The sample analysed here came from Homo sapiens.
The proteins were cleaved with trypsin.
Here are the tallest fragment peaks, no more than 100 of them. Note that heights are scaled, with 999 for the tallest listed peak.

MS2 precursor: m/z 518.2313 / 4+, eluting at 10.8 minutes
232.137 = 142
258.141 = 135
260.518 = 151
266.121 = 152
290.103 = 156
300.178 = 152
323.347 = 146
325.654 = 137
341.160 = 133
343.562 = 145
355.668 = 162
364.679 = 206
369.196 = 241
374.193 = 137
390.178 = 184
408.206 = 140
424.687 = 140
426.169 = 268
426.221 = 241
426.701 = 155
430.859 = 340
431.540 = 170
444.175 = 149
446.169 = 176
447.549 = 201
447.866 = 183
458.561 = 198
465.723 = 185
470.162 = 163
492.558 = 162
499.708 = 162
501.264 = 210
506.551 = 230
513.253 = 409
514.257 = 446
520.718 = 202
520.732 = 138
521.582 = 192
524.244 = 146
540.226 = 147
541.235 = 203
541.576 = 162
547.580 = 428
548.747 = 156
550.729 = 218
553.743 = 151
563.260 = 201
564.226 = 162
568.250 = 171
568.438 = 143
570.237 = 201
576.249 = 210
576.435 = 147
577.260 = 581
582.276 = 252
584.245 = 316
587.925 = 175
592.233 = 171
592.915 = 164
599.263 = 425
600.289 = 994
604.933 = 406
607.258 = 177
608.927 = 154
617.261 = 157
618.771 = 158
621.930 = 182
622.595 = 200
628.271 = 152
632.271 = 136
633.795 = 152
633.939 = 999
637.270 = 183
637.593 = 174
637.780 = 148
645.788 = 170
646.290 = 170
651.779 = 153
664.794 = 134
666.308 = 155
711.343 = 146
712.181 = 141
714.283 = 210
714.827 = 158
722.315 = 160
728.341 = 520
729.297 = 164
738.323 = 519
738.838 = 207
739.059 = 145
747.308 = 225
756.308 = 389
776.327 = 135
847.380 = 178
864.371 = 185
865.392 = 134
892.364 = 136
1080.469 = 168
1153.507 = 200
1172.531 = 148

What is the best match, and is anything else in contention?
GLSSSYGQHGSGSHQSSGHGR (confidence 99%)

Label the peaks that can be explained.
633.939 = y19^3, 600.289 = y6, 577.260 = y12^2, 728.341 = y7, 738.323 = y15^2, 513.253 = y5, 604.933 = y18^3, 430.859 = y13^3, 582.276 = y6-H2O, 369.196 = y3, 426.221 = y4, 364.679 = y7^2, 1153.507 = y12, 637.270 = y13-NH3^2, 847.380 = y8-H2O, 568.250 = y12-H2O^2, 645.788 = y13^2, 646.290 = y13^2 iso1, 355.668 = y7-H2O^2, 492.558 = y15^3, 548.747 = y11^2, 540.226 = y11-NH3^2, 232.137 = y2, 408.206 = y4-H2O, 424.687 = y8-NH3^2, 258.141 = b3, 865.392 = y8

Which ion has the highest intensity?
The peak at m/z 633.939 is y19^3: the last 19 residues (SSSYGQHGSGSHQSSGHGR), charge 3+.

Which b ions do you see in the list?
b3.

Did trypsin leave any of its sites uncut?
Zero missed sites.

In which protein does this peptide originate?
Hornerin (HRNR, Q86YZ3), residues 747 to 767.